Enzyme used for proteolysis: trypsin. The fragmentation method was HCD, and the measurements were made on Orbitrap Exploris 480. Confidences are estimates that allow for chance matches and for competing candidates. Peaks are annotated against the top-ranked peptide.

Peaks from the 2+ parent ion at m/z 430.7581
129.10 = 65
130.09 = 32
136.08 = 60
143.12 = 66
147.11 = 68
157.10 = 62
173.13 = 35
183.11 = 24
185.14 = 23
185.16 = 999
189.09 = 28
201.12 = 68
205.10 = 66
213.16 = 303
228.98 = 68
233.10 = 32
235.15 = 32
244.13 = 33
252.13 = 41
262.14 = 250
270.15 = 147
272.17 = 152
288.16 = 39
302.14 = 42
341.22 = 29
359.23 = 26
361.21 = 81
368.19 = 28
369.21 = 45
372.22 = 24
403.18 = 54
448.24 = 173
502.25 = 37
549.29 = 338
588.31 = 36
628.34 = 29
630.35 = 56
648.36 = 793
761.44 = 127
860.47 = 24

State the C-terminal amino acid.
K = lysine.

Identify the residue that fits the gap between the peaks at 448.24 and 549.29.
The spacing comes out at 101.05. That corresponds to threonine (T), residue mass 101.05.

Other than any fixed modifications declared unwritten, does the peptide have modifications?
No reportable modification.

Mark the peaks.
- 129.10: y1-H2O
- 130.09: y1-NH3
- 147.11: y1
- 173.13: int. VT-CO
- 183.11: int. VT-H2O
- 185.16: a2
- 189.09: int. TS
- 201.12: int. VT
- 213.16: b2
- 244.13: y2-H2O
- 262.14: y2
- 270.15: int. VTS-H2O
- 288.16: int. VTS
- 302.14: int. SVD
- 361.21: y3
- 372.22: y7-H2O^2
- 403.18: int. TSVD
- 448.24: y4
- 549.29: y5
- 630.35: y6-H2O
- 648.36: y6
- 761.44: y7

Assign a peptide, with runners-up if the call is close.
* VIVTSVDK (0.99)

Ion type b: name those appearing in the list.
b2.

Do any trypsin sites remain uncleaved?
No missed cleavages.